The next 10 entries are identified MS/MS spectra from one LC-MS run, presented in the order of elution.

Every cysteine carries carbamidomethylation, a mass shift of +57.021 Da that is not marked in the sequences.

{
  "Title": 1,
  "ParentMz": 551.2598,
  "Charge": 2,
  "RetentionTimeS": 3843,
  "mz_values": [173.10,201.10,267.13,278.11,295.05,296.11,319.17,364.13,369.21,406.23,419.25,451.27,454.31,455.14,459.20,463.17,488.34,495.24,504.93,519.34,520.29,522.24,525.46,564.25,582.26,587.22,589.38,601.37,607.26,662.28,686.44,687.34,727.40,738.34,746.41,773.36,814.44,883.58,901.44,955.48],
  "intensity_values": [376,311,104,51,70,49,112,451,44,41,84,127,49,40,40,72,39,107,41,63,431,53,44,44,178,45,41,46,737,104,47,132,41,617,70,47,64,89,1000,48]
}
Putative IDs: {"SLYMSGGQMK": "firm, 99%"}
Chemical formula: C46H76N12O15S2
Fragment assignments: y8+ at 901.44; y6+ at 607.26; y7+ at 738.34; b3+ at 364.13; y5+ at 520.29; a2+ at 173.10; b2+ at 201.10; b5+ at 582.26; y8++ at 451.27; b4+ at 495.24; y4+ at 463.17; y2+ at 278.11; b9+ at 955.48; b5-H2O+ at 564.25; y3+ at 406.23; y6-H2O+ at 589.38

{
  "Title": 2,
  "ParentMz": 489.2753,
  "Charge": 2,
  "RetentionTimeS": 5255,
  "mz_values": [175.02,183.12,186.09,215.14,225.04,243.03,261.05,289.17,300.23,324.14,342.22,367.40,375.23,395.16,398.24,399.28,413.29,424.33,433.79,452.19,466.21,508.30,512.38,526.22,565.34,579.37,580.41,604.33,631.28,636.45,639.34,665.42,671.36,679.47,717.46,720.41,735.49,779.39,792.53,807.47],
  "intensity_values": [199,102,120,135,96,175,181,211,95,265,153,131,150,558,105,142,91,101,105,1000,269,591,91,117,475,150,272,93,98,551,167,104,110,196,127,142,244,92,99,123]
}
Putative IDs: {"ELVALYNR": "firm, 99%"}
Chemical formula: C44H72N12O13
Fragment assignments: y3+ at 452.19; b5-H2O+ at 508.30; b4-H2O+ at 395.16; y5+ at 636.45; y4+ at 565.34; b3-H2O+ at 324.14; y6+ at 735.49; y2+ at 289.17; y1+ at 175.02; b2+ at 243.03; b3+ at 342.22; a2+ at 215.14; b5+ at 526.22; b6-H2O+ at 671.36; b2-H2O+ at 225.04; b4+ at 413.29

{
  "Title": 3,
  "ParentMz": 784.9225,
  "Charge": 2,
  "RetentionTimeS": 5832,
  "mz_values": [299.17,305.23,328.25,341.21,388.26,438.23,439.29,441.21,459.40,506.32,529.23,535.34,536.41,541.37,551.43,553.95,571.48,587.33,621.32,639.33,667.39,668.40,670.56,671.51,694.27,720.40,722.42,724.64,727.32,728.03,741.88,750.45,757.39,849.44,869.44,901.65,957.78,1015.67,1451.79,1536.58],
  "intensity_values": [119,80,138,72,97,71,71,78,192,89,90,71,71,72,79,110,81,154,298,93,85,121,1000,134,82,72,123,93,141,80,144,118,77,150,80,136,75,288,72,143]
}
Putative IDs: {"DPQNVIDSIKPNTK": "firm, 99%"}
Chemical formula: C67H113N19O24 | Species: Leishmania donovani
Fragment assignments: y9+ at 1015.67; y4+ at 459.40; y5+ at 587.33; y13++ at 727.32; a6+ at 639.33; b6+ at 667.39; b8+ at 869.44; y4-H2O+ at 441.21; b3+ at 341.21; b4-NH3+ at 438.23

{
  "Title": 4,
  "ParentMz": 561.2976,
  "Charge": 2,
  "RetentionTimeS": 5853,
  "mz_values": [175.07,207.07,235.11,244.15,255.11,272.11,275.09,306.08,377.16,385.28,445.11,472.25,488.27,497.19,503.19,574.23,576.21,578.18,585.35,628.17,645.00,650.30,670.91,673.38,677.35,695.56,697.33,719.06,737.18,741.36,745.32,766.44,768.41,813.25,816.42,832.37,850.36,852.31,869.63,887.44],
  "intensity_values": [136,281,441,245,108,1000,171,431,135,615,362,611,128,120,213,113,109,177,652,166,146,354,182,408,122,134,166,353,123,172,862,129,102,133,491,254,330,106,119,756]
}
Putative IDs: {"YAAACLSIPR": "firm, 99%"}
Chemical formula: C49H80N14O14S
Fragment assignments: y2+ at 272.11; y6+ at 745.32; y8+ at 887.44; y5+ at 585.35; y3+ at 385.28; y4+ at 472.25; y7+ at 816.42; b2+ at 235.11; b3+ at 306.08; b6+ at 650.30; b8+ at 850.36; a2+ at 207.07; b8-H2O+ at 832.37; y1+ at 175.07; b4+ at 377.16; b7+ at 737.18; y2-NH3+ at 255.11

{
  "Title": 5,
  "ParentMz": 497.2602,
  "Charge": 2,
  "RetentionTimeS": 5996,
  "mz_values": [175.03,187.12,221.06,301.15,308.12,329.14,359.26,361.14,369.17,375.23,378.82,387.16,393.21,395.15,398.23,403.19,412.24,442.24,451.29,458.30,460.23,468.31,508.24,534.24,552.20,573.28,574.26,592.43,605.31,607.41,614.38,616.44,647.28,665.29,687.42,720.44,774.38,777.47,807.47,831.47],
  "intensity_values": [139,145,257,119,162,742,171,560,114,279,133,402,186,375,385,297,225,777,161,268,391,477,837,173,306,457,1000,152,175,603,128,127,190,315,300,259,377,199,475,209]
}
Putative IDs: {"VSSFMLPGR": "good, 90%"}
Chemical formula: C44H72N12O12S | Species: Leishmania donovani
Fragment assignments: y4+ at 442.24; y3+ at 329.14; y6++ at 361.14; y7+ at 807.47; y5+ at 573.28; b6+ at 665.29; b5+ at 552.20; b4-H2O+ at 403.19; y6+ at 720.44; b6-H2O+ at 647.28; a4+ at 393.21; b5-H2O+ at 534.24; b2+ at 187.12; y1+ at 175.03

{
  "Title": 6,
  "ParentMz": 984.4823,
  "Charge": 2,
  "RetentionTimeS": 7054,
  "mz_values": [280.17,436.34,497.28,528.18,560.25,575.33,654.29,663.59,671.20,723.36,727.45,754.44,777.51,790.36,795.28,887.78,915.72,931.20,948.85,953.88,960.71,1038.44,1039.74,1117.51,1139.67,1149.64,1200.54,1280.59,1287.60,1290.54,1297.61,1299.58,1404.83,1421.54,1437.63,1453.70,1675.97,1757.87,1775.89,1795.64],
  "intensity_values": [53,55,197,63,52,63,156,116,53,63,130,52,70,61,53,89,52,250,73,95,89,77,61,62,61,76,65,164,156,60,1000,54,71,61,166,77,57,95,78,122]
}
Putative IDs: {"QGTLDRPYSGVMNCLTR": "good, 90%"}
Chemical formula: C81H134N26O27S2
Fragment assignments: y11+ at 1297.61; b5-H2O+ at 497.28; y11-NH3+ at 1280.59; b12-H2O+ at 1287.60; b6-NH3+ at 654.29; y12++ at 727.45; b16-H2O+ at 1775.89; y12+ at 1453.70; y10+ at 1200.54; b14++ at 790.36; b6+ at 671.20

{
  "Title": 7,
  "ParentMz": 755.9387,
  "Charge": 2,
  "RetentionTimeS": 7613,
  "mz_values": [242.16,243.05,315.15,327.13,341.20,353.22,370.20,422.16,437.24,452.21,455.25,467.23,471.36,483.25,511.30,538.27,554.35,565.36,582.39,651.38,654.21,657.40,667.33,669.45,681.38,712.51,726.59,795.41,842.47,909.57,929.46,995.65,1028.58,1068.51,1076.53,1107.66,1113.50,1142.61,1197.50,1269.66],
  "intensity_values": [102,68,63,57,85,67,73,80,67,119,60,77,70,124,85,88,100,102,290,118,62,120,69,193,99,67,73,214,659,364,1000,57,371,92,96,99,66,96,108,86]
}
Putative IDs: {"LQQLVSPSAAEVLR": "good, 90%"}
Chemical formula: C66H115N19O21
Fragment assignments: y9+ at 929.46; y8+ at 842.47; y10+ at 1028.58; b5+ at 582.39; b6+ at 669.45; b4+ at 483.25; b6-H2O+ at 651.38; b5-NH3+ at 565.36; b2+ at 242.16; a5+ at 554.35; b11-NH3+ at 1107.66; y12+ at 1269.66; b3-NH3+ at 353.22; a4+ at 455.25; b10+ at 995.65

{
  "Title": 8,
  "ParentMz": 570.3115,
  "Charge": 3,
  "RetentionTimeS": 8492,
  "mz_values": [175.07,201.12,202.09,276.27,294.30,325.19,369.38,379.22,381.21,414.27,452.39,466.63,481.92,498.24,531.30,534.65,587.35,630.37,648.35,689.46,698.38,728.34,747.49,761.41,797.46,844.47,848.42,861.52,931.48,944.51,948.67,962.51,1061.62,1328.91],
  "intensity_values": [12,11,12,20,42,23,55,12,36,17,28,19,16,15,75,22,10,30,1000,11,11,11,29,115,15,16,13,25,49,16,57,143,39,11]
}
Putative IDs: {"HFYTVISNVPVASFK": "firm, 99%"}
Chemical formula: C82H121N19O21
Fragment assignments: y6+ or b5+ at 648.35; b8+ at 962.51; b6+ at 761.41; y9+ at 948.67; y9-NH3+ at 931.48; y2+ at 294.30; y3+ at 381.21; y7+ at 747.49; y4+ at 452.39; y8+ at 861.52; b7+ at 848.42

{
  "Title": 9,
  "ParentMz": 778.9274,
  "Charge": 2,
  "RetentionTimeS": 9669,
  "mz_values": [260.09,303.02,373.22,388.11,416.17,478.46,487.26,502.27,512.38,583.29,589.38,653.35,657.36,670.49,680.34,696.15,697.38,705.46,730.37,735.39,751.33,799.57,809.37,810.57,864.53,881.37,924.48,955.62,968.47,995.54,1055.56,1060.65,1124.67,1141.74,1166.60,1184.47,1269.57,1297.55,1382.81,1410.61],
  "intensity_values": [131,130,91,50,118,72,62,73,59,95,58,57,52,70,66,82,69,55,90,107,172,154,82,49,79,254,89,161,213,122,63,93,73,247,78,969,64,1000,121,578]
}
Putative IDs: {"(+42.01)-MEIADRPLSEIIK": "firm, 99%"}
Chemical formula: C68H117N17O22S
Fragment assignments: b11+ at 1297.55; b10+ at 1184.47; b12+ at 1410.61; y10+ at 1141.74; b8+ at 968.47; y8+ at 955.62; y7+ at 799.57; y2+ at 260.09; b2+ at 303.02; b3+ at 416.17; y3+ at 373.22; a6+ at 730.37; b10-H2O+ at 1166.60; y4+ at 502.27; y10-NH3+ at 1124.67; y8++ at 478.46; a11+ at 1269.57; b9+ at 1055.56; b4+ at 487.26; y5+ at 589.38; a3+ at 388.11

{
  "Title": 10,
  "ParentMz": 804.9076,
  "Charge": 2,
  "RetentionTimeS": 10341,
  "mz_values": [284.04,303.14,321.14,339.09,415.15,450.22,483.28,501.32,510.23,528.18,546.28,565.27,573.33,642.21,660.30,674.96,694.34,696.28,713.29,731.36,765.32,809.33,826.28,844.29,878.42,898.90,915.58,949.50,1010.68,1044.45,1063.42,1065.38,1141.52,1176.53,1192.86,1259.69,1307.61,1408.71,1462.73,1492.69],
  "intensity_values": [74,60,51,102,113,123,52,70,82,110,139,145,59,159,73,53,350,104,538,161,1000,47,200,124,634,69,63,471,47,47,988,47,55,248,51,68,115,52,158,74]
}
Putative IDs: {"EATMINAIAEDFGVK": "firm, 99%"}
Chemical formula: C70H113N17O24S
Fragment assignments: y7+ at 765.32; y10+ at 1063.42; y8+ at 878.42; b7-H2O+ at 713.29; y9+ at 949.50; y6+ at 694.34; y11+ at 1176.53; b8-H2O+ at 826.28; b7+ at 731.36; b6-H2O+ at 642.21; b14+ or y14-NH3+ at 1462.73; y5+ at 565.27; b5+ at 546.28; b8+ at 844.29; y4+ at 450.22; y12+ at 1307.61; b4-H2O+ at 415.15; b5-H2O+ at 528.18; y13-H2O++ or y13-NH3++ at 696.28; b3-H2O+ at 284.04; b6+ at 660.30; b9+ at 915.58; y3+ at 303.14; b11-H2O+ at 1141.52; y13+ at 1408.71; b10+ at 1044.45

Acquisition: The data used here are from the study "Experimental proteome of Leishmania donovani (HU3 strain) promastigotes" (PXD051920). Species of origin: Leishmania donovani. Experimental condition: strain: HU3; material: promastigote cells; time: mid-logarithmic growth phase; medium: RPMI with 10% fetal bovine serum and hemin. The enzyme used for digestion was trypsin. Which instrument? LTQ Orbitrap Velos. Low-resolution MS/MS; allow 0.5 m/z on fragment masses.